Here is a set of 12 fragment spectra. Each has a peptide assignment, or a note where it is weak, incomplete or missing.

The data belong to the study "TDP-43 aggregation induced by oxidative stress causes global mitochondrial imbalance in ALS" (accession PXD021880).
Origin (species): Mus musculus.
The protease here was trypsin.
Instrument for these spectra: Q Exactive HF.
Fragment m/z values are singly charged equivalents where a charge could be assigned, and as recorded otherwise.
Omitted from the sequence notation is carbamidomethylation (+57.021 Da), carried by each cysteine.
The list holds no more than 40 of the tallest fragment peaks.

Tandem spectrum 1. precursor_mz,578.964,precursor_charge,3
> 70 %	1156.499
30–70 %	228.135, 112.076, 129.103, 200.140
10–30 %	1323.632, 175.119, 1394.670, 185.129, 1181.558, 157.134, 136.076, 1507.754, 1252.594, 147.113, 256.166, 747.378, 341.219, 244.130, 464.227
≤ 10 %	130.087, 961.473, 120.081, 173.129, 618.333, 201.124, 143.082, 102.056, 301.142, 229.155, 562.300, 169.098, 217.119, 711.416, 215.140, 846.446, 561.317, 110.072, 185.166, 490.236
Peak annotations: none made
First choice: none found

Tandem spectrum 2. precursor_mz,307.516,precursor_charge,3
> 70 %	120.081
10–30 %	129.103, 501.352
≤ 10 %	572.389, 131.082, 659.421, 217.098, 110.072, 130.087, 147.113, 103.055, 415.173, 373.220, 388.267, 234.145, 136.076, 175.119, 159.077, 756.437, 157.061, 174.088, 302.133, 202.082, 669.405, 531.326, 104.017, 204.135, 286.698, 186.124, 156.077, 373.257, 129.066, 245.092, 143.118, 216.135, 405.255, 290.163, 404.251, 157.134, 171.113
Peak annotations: none made
First choice: unknown

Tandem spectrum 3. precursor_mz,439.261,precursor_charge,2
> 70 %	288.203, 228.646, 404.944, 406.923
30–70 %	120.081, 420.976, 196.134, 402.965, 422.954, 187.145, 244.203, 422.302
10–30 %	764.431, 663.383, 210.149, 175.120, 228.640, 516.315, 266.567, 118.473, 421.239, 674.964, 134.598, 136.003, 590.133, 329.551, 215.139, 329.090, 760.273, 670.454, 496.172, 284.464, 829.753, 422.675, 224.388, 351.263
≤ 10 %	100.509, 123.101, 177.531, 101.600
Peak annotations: 120.081 (Imm-F), 175.120 (y1), 187.145 (a2), 215.139 (b2), 288.203 (y2), 516.315 (y4), 663.383 (y5), 764.431 (y6)
First choice: LTFLDLR
Probability: 0.85

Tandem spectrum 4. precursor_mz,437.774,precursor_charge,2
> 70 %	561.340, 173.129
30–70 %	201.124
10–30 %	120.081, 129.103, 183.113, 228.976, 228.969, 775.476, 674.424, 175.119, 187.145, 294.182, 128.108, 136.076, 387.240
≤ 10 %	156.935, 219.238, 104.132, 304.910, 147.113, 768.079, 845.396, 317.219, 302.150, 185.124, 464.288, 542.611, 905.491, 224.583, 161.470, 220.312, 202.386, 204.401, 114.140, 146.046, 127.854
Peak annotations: 120.081 (Imm-F), 129.103 (y1-H2O), 147.113 (y1), 173.129 (a2), 183.113 (b2-H2O), 201.124 (b2), 302.150 (int. PFG), 317.219 (y3), 464.288 (y4), 561.340 (y5), 674.424 (y6), 775.476 (y7)
First choice: VTIPFGIK
Probability: 0.95

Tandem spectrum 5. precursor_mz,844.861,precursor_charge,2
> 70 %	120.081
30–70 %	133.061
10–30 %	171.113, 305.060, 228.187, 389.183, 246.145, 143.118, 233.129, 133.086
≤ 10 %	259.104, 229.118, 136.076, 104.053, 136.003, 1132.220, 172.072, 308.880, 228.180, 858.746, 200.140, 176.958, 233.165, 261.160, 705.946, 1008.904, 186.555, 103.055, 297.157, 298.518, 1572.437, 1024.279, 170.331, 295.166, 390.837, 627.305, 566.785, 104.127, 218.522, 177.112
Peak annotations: none made
First choice: no confident match

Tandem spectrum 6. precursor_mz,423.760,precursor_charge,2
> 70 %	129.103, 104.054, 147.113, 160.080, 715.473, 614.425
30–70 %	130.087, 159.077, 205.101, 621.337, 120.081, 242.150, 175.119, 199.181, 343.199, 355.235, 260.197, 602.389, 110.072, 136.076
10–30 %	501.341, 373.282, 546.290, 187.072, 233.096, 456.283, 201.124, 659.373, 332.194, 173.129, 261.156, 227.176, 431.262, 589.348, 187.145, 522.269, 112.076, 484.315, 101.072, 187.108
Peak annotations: 101.072 (Imm-Q), 104.054 (Imm-M), 129.103 (y1-H2O), 130.087 (y1-NH3), 147.113 (y1), 205.101 (a2), 233.096 (b2), 260.197 (y2), 343.199 (int. TLQ), 355.235 (int. LQL), 373.282 (y3), 456.283 (int. TLQL), 484.315 (y4-NH3), 501.341 (y4), 614.425 (y5), 715.473 (y6)
First choice: MTLQLIK
Probability: 0.95

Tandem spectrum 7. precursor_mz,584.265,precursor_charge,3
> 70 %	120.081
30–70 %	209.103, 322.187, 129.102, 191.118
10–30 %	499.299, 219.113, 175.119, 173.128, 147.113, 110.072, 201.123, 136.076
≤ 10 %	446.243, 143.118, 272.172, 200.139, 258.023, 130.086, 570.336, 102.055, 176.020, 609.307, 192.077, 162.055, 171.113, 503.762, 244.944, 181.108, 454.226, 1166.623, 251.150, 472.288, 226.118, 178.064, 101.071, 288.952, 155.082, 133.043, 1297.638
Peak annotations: none made
First choice: no confident match

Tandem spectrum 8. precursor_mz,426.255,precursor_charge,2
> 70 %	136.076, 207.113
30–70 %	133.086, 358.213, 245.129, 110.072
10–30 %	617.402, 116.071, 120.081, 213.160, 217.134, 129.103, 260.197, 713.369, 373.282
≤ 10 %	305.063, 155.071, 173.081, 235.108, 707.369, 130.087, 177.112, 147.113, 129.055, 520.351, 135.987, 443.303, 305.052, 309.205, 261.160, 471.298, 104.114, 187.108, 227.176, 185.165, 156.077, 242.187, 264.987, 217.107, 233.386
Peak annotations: 120.081 (Imm-F), 129.103 (y1-H2O), 130.087 (y1-NH3), 136.076 (Imm-Y), 147.113 (y1), 207.113 (a2), 217.134 (int. PF-CO), 227.176 (int. LL), 235.108 (b2), 242.187 (y2-H2O), 245.129 (int. PF), 260.197 (y2), 261.160 (int. FL), 309.205 (y5^2+), 358.213 (int. PFL), 373.282 (y3), 471.298 (int. PFLL), 520.351 (y4), 617.402 (y5)
First choice: AYPFLLK
Probability: 0.85

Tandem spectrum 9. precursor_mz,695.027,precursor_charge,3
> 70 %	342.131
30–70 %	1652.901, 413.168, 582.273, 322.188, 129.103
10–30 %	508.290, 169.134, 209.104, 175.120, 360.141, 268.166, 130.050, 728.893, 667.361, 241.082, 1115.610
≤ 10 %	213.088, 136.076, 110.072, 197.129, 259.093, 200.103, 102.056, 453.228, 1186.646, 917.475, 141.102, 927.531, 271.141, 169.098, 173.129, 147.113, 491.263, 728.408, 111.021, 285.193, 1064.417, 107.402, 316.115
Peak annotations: none made
First choice: no reliable match

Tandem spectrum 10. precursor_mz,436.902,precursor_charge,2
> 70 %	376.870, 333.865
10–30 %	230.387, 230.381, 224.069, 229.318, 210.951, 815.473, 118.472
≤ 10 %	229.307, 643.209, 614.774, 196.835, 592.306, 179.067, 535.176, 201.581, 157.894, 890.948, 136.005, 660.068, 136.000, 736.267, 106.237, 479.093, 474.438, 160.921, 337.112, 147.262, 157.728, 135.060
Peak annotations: none made
First choice: no confident match

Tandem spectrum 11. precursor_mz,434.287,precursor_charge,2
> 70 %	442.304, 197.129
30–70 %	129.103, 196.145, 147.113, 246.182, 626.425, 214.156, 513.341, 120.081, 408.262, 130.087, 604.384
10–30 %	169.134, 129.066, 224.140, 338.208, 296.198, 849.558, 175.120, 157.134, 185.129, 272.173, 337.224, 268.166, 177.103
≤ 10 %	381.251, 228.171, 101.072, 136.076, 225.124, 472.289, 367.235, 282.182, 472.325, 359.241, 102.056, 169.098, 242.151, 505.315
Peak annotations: 101.072 (a1), 129.103 (y1-H2O), 130.087 (y1-NH3), 147.113 (y1), 157.134 (int. LA-CO), 169.098 (int. AP), 169.134 (int. PV-CO), 185.129 (int. LA), 197.129 (int. PV), 214.156 (a2), 224.140 (b2-H2O), 225.124 (b2-NH3), 228.171 (y2-H2O), 242.151 (b2), 246.182 (y2), 268.166 (int. APV), 282.182 (int. LAP), 296.198 (int. PVV), 337.224 (b3-H2O), 338.208 (b3-NH3), 367.235 (int. APVV), 381.251 (int. LAPV), 408.262 (b4-H2O), 442.304 (y4), 505.315 (b5-H2O), 513.341 (y5), 604.384 (b6-H2O), 626.425 (y6)
First choice: QILAPVVK
Probability: 0.95

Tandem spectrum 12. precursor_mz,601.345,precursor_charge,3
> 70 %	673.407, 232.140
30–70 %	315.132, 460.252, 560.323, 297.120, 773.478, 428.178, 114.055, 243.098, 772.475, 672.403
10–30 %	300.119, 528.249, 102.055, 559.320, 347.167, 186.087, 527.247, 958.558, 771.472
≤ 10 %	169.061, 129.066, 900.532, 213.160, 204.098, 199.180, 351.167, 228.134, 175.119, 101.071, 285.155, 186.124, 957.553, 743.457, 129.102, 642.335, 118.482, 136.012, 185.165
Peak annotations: none made
First choice: unidentified